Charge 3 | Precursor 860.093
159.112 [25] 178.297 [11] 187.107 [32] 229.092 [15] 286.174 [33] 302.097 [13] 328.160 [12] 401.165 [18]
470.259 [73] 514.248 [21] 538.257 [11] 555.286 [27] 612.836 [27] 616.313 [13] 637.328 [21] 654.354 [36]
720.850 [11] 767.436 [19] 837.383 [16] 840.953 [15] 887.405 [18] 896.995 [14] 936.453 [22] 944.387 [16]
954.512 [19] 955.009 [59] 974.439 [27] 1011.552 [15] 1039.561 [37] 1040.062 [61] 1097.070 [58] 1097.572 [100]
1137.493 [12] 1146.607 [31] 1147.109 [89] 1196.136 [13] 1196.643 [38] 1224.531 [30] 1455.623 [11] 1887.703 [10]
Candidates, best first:
* (cam)-GNVQVVIPFLTESYSSSQDPPEK (prob. 45%)
Peak identities:
- 470.259: y4
- 654.354: b6
- 187.107: y3(2+)
- 1224.531: y11
- 974.439: y9
- 555.286: b5
- 637.328: b6-NH3
- 767.436: b7
- 887.405: y8
- 1011.552: b9
- 229.092: b2
- 328.160: b3
- 1137.493: y10
- 538.257: b5-NH3

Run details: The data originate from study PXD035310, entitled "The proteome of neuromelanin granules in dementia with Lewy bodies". Sample: Homo sapiens. The digesting enzyme was trypsin. The fragmentation method was HCD, and the measurements were made on Orbitrap Fusion Lumos.